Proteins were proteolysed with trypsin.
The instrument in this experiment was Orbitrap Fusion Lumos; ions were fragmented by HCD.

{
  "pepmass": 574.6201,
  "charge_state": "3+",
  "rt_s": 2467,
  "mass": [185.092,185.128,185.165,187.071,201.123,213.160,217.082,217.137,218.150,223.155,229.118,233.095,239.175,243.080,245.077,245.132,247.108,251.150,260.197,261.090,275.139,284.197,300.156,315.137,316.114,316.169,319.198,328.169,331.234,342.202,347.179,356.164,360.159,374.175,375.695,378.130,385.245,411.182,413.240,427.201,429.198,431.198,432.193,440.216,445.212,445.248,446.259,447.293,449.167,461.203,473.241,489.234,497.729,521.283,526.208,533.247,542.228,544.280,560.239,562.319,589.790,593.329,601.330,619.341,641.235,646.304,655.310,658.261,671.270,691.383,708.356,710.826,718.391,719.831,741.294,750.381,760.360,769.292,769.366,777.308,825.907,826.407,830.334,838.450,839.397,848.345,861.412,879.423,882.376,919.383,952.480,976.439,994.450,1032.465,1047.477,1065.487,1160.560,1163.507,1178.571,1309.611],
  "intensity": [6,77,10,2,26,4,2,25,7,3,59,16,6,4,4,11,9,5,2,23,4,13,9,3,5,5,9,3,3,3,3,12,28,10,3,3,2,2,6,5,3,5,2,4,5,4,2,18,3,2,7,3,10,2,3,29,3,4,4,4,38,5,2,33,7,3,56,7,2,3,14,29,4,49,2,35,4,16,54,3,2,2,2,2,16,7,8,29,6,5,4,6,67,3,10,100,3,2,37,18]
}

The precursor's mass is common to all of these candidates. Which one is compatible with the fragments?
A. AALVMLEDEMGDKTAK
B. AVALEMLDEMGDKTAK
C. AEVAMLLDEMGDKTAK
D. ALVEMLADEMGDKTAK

Option D, ALVEMLADEMGDKTAK.

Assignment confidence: 99%
Fragment matches:
185.128  b2
185.165  internal LV-CO
187.071  internal AD
201.123  y2-NH3
213.160  internal LV
217.082  internal DE-CO
217.137  internal ML-CO
218.150  y2
229.118  internal VE
233.095  internal EM-CO
243.080  internal EM-H2O
245.077  internal DE
245.132  internal ML
261.090  internal EM
284.197  b3
300.156  internal LAD
316.114  internal ADE
316.169  internal MLA
319.198  y3
342.202  internal LVE
356.164  internal EML-H2O
360.159  internal VEM
374.175  internal EML
375.695  y7(2+)
385.245  a4
413.240  b4
429.198  internal LADE
431.198  internal MLAD
432.193  internal MGDK
440.216  y8(2+)
445.212  internal EMLA
447.293  y4
473.241  internal LVEM
497.729  y9(2+)
533.247  y10(2+)
544.280  b5
562.319  y5
589.790  y11(2+)
601.330  y6-H2O
619.341  y6
646.304  y12-H2O(2+)
655.310  y12(2+)
710.826  y13-H2O(2+)
719.831  y13(2+)
750.381  y7
760.360  y14-H2O(2+)
769.366  y14(2+)
825.907  y15(2+)
826.407  y15(2+)+i
861.412  y8-H2O
879.423  y8
976.439  y9-H2O
994.450  y9
1047.477  y10-H2O
1065.487  y10
1160.560  y11-H2O
1178.571  y11
1309.611  y12
Probable co-eluting peptide: HIC(+57.02)DDQLMDFDALK, charge 3, m/z 574.26; its peaks: b2 251.150, y2 260.197, y3 331.234, b3 411.182, y4 446.259, b4 526.208, y5 593.329, b5 641.235, y6 708.356, b6 769.292, y7 839.397, b7 882.376, y8 952.480